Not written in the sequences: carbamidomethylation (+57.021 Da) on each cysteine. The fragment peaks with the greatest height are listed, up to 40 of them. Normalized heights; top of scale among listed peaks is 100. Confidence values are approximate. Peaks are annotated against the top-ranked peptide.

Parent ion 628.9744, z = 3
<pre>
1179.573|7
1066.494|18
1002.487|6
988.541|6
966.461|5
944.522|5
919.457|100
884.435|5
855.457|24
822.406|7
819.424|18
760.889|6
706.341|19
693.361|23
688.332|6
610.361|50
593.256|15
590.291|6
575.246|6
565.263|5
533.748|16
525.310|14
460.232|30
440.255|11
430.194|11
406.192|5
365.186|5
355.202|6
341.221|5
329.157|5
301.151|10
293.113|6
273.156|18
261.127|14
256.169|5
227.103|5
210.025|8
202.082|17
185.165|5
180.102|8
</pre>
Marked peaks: 919.457: y8; 460.232: y8++; 855.457: y8-CH4SO; 693.361: y6; 706.341: b7; 1066.494: y9; 819.424: b8; 273.156: a4; 202.082: b3; 533.748: y9++; 593.256: b6; 261.127: int IM(ox); 430.194: b5; 301.151: b4; 1179.573: y10; 822.406: y7; 293.113: int EY; 590.291: y10++; 575.246: b6-H2O; 1002.487: y9-CH4SO; 688.332: b7-H2O; 565.263: a6; 365.186: y3; 227.103: int PE; 966.461: b9
Match: SGGVEYIIM(ox)PESQIM(ox)AK
Conf.: very high, 99%
Chemical formula: C81H133N19O28S2
Mass error: +0.3 ppm
Backbone bonds with an ion: 10 of 16
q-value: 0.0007
Measured neutral mass: 1883.901 Da

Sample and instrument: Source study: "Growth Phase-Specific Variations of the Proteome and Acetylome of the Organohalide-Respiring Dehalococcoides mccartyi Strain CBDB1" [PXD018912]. Source organism: Dehalococcoides mccartyi CBDB1. Sample conditions: strain: CBDB1; material: cells; medium: carbonate-buffered synthetic medium with acetate, hydrogen and 1,2,3-trichlorobenzene. The proteins underwent trypsin digestion.